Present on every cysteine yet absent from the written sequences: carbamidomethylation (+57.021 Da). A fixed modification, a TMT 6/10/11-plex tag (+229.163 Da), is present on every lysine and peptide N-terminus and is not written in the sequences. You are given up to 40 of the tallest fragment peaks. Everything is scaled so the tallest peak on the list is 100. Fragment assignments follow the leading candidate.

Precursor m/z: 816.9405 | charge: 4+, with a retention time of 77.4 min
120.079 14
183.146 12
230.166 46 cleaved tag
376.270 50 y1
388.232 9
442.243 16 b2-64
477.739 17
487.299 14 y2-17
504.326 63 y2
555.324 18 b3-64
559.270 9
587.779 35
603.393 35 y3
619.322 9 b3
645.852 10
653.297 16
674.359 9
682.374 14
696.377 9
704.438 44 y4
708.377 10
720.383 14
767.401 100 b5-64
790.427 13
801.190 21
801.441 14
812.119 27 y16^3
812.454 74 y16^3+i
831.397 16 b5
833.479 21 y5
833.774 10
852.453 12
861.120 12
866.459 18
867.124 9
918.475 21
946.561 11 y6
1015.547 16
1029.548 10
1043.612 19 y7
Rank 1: M[Oxidation]ELPDYRQWKIEGTPLETVQK
Certainty: 90%
PTMs: oxidation on M1 | Chemical formula: C139[13C]12H241N32[15N]3O42S | Calculated mass: 3263.7833 Da | Bonds covered: 9 of 20 | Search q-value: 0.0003 | Source protein: NADH dehydrogenase [ubiquinone] 1 beta subcomplex subunit 3 (Ndufb3, Q9CQZ6) | Location: 20-40 | Taxon: Mus musculus | Neutral mass: 3263.733 Da | Order taken from the database: M1-L3, P4-D5, Y6-T14

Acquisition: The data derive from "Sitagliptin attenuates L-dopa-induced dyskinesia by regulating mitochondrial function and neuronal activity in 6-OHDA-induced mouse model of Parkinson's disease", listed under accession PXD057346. Sampled organism(s): Mus musculus. The sample: run type: fraction series; material: striatum; mixed conditions: vehicle + L-dopa and sitagliptin + L-dopa; fraction: fraction 09. Digestion enzyme: trypsin. Spectra from Orbitrap Exploris 240, fragmentation method HCD.